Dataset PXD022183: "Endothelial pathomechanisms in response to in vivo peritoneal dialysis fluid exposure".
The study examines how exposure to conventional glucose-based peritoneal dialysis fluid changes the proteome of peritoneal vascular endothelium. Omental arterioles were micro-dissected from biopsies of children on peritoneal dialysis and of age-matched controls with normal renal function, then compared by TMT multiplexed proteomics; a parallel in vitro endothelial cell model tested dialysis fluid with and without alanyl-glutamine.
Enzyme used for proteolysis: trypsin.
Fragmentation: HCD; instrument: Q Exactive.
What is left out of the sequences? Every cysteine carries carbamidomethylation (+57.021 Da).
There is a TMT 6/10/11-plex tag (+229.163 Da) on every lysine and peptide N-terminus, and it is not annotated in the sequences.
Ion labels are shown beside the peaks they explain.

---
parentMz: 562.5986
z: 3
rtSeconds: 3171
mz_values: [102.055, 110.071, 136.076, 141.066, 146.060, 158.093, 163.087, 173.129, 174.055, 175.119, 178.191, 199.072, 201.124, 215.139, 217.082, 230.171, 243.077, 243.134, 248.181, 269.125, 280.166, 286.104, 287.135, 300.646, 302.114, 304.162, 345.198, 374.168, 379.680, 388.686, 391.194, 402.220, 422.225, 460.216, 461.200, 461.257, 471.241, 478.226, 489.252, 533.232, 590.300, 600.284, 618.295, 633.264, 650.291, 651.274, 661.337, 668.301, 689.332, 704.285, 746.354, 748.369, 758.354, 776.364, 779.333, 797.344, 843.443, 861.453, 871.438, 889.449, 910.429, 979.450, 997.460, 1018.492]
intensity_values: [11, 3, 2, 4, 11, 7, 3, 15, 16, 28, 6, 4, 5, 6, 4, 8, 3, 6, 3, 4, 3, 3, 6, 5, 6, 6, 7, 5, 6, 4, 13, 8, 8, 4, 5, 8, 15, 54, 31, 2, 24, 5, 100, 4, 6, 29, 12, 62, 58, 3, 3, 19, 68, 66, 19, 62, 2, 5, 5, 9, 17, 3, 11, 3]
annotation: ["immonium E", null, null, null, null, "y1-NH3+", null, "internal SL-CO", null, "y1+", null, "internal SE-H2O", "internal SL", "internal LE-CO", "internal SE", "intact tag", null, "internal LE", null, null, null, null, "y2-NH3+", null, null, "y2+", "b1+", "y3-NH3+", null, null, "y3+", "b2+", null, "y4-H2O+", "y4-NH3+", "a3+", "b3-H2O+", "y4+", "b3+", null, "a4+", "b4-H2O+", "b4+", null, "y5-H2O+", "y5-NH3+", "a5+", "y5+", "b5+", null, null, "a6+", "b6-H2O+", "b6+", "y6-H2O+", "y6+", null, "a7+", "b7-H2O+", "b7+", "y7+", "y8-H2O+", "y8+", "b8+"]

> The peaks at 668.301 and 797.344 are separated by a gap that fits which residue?
Gap 129.043: glutamate (E), residue mass 129.043.

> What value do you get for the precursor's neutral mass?
Result 1684.774 Da; calc: (m/z − 1.00728) × 3.

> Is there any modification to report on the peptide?
Yes, modified as follows: oxidation to kynurenine on W9.

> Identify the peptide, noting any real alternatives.
DGSEASLEW(+3.99)SSER (90%)

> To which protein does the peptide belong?
Laminin subunit gamma-1 (LAMC1, P11047), residues 532 to 544.